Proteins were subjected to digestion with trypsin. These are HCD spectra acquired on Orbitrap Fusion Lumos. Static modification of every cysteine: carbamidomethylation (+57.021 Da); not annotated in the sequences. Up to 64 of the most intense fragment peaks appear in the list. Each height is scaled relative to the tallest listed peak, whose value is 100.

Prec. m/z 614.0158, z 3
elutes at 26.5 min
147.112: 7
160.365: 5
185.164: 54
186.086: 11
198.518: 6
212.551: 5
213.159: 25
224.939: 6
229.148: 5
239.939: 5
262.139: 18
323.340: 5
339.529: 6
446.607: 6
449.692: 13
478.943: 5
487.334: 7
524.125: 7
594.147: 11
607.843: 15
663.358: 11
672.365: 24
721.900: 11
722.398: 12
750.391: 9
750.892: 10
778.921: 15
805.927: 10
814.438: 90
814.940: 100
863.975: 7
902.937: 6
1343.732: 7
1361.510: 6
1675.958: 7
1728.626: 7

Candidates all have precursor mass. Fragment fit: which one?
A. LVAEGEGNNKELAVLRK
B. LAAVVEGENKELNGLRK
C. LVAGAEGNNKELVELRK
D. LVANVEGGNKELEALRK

Choice D, LVANVEGGNKELEALRK.

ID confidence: 0.99
Interpreted peaks:
mz,ion
147.11,y1
185.16,a2
186.09,int. AN
213.16,b2
487.33,y4
607.84,y11++
663.36,y12-H2O++
672.37,y12++
721.90,y13++
722.40,y13++ iso1
778.92,y14++
805.93,y15-NH3++
814.44,y15++
814.94,y15++ iso1
863.98,y16++
1343.73,y12